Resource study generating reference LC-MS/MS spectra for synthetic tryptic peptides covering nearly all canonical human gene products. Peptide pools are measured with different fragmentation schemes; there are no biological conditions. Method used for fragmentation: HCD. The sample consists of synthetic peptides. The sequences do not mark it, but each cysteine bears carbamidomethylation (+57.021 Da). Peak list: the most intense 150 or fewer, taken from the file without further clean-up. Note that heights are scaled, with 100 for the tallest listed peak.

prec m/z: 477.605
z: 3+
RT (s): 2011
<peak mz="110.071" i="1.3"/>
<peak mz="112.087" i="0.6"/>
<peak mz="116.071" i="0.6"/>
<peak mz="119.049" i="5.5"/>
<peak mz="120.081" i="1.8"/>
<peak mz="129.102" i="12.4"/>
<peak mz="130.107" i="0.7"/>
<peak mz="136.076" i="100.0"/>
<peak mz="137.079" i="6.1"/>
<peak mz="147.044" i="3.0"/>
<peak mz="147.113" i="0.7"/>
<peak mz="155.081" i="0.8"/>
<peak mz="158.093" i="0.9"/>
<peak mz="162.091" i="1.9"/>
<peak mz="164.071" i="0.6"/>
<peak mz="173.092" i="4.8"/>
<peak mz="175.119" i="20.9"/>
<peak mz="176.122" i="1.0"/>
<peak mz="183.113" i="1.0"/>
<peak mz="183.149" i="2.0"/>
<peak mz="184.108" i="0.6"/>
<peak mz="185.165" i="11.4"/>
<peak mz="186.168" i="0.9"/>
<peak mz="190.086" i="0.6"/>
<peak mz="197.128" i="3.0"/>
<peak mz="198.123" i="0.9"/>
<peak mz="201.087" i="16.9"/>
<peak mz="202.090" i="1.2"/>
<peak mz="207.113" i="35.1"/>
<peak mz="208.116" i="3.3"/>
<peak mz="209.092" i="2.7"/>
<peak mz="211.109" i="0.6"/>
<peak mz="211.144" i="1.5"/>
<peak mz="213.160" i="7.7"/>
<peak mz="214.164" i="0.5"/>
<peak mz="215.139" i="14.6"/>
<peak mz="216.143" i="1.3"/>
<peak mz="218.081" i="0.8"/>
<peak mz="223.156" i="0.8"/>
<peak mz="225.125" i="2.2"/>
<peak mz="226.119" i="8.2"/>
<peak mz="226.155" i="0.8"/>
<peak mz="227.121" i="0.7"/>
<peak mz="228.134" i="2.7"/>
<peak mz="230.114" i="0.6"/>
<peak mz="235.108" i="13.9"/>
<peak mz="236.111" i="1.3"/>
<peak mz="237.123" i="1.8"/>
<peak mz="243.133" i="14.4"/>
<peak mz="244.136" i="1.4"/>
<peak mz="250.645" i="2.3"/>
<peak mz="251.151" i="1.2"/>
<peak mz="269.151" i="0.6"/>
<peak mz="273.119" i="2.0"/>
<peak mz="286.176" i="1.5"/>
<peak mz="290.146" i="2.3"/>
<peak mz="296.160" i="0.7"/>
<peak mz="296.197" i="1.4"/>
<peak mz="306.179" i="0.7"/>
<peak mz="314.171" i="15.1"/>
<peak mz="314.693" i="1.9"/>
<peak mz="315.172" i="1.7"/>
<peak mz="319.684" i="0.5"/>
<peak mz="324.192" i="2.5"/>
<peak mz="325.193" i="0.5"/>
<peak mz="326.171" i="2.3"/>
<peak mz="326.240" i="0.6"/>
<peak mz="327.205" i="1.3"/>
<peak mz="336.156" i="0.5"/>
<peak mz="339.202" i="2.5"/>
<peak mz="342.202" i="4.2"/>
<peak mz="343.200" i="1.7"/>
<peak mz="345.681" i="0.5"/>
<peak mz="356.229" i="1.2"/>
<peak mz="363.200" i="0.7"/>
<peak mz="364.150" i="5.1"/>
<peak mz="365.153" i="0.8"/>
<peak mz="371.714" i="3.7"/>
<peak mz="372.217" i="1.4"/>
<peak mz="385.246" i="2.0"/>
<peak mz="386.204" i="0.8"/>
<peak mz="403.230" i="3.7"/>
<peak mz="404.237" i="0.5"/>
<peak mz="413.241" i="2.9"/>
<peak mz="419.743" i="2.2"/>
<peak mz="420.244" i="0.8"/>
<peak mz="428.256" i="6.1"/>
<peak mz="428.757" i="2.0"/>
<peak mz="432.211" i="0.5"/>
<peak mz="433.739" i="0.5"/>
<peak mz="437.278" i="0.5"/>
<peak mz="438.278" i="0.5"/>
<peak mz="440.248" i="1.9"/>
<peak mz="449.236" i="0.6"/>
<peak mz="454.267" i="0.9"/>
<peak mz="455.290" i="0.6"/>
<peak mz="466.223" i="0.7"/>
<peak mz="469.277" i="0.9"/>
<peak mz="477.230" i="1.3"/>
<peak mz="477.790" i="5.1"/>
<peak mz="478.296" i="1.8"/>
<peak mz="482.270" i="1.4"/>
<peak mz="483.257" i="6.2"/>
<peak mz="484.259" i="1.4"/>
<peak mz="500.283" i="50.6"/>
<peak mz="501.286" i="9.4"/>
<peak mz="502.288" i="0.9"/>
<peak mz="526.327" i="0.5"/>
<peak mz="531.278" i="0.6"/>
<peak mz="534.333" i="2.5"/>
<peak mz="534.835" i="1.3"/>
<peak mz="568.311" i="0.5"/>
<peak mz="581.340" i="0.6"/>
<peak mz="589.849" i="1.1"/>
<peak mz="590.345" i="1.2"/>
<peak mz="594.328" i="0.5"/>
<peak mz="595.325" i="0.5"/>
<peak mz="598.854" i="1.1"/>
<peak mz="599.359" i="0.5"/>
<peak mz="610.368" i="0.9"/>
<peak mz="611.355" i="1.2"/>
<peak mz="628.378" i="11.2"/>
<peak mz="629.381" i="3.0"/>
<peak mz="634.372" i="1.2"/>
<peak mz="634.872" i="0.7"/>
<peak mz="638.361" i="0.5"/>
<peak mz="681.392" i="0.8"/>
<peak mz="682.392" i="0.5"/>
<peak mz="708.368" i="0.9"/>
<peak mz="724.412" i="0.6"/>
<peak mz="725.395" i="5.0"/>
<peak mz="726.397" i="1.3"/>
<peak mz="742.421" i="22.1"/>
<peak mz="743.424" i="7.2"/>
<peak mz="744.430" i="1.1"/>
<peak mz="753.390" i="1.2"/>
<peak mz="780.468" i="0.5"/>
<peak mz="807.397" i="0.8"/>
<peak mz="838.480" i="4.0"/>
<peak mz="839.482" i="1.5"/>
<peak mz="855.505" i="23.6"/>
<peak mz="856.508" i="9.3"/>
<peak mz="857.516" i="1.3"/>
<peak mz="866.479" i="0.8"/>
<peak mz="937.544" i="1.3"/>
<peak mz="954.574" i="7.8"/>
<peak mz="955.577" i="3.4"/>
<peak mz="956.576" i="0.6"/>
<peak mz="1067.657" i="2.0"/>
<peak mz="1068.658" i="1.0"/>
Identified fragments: immonium R-NH3 = 112.087, immonium Y = 136.076, immonium Y iso1 = 137.079, y1-NH3 = 158.093, internal AE-CO = 173.092, y1 = 175.119, y1 iso1 = 176.122, internal PL-CO = 183.149, internal LV-CO = 185.165, internal LV-CO iso1 = 186.168, internal AE = 201.087, internal AE iso1 = 202.090, a2 = 207.113, a2 iso1 = 208.116, internal PL = 211.144, internal LV = 213.160, internal LV iso1 = 214.164, internal EL-CO = 215.139, internal EL-CO iso1 = 216.143, internal EL-H2O = 225.125, internal KP = 226.155, internal LN = 228.134, b2 = 235.108, b2 iso1 = 236.111, internal EL = 243.133, internal EL iso1 = 244.136, y4^2 = 250.645, y2-NH3 = 273.119, y2 = 290.146, internal AEL-H2O = 296.160, y5-NH3^2 = 306.179, internal AEL = 314.171, y5^2 = 314.693, internal AEL iso1 = 315.172, internal ELV-H2O = 324.192, internal ELV-H2O iso1 = 325.193, internal PLD = 326.171, internal VLN = 327.205, a3 = 336.156, internal ELV = 342.202, internal LNK = 356.229, y6-NH3^2 = 363.200, b3 = 364.150, b3 iso1 = 365.153, y6^2 = 371.714, y6^2 iso1 = 372.217, y3-NH3 = 386.204, y3 = 403.230, y3 iso1 = 404.237, internal AELV = 413.241, y7-NH3^2 = 419.743, y7-NH3^2 iso1 = 420.244, y7^2 = 428.256, y7^2 iso1 = 428.757, internal KPLD = 454.267, y8-NH3^2 = 469.277, y4-H2O = 482.270, y4-NH3 = 483.257, y4-NH3 iso1 = 484.259, y4 = 500.283, y4 iso1 = 501.286, y4 iso2 = 502.288, y9^2 = 534.333, y9^2 iso1 = 534.835, y10-H2O^2 = 589.849, y10-NH3^2 = 590.345, y10^2 = 598.854, y10^2 iso1 = 599.359, y5-H2O = 610.368, y5-NH3 = 611.355, y5 = 628.378, y5 iso1 = 629.381, y11^2 = 634.372, y11^2 iso1 = 634.872, y6-H2O = 724.412, y6-NH3 = 725.395, y6-NH3 iso1 = 726.397, y6 = 742.421, y6 iso1 = 743.424, y6 iso2 = 744.430, y7-NH3 = 838.480, y7-NH3 iso1 = 839.482, y7 = 855.505, y7 iso1 = 856.508, y7 iso2 = 857.516, y8-NH3 = 937.544, y8 = 954.574, y8 iso1 = 955.577, y8 iso2 = 956.576, y9 = 1067.657, y9 iso1 = 1068.658
Possible peptides:
#1 YAELVLNKPLDR [99%]
Explained intensity: 86%
Neutral mass: 1429.793 Da
Order not fixed by the main ion series: none